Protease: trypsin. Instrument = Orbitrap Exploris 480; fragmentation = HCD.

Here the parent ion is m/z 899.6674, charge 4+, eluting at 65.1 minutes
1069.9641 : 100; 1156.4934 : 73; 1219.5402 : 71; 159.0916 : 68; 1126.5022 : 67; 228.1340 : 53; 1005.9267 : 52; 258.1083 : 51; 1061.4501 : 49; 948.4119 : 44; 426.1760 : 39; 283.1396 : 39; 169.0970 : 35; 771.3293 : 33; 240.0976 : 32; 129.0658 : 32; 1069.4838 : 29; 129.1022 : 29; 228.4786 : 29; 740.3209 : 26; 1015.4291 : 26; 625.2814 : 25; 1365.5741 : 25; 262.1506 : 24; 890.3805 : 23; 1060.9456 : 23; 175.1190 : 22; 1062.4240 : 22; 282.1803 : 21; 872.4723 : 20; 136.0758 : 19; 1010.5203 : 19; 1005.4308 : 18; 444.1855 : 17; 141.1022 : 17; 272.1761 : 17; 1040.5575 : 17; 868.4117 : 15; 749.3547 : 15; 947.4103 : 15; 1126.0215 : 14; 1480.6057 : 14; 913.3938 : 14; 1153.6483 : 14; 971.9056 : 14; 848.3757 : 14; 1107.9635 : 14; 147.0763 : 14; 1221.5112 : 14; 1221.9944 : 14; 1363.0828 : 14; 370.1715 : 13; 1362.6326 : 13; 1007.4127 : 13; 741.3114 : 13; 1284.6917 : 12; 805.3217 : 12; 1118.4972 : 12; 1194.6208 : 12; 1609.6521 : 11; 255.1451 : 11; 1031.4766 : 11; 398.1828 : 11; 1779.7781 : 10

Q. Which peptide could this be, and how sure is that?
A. LNVCVSKQPAIMPGQSYGLEDGSCSYKDFSESR - confident

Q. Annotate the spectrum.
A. immonium Y (136.08), y1 (175.12), b2 (228.13), y2 (262.15), int(PAI) (282.18), int(PGQ) (283.14), int(PGQS) (370.17), y6 (740.32), y21^3 (771.33), y14^2 (805.32), y7 (868.41), b8 (872.47), y16^2 (890.38), y17^2 (971.91), y18^2 (1015.43), y8 (1031.48), b10 (1040.56), y20^2 (1107.96), y9 (1118.50), b11 (1153.65), y21^2 (1156.49), y10 (1221.51), y22^2 (1221.99), b12 (1284.69), y12 (1365.57), y13 (1480.61), y14 (1609.65), y16 (1779.78)

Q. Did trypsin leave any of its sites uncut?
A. 2 in total, after K7 and K27.

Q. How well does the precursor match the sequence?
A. Error in ppm: -0.7 (calculated m/z 899.6680).

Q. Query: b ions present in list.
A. b2, b8, b10, b11 and b12.

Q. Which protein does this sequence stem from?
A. Heterogeneous nuclear ribonucleoprotein L (HNRNPL, P14866), residues 449 to 481.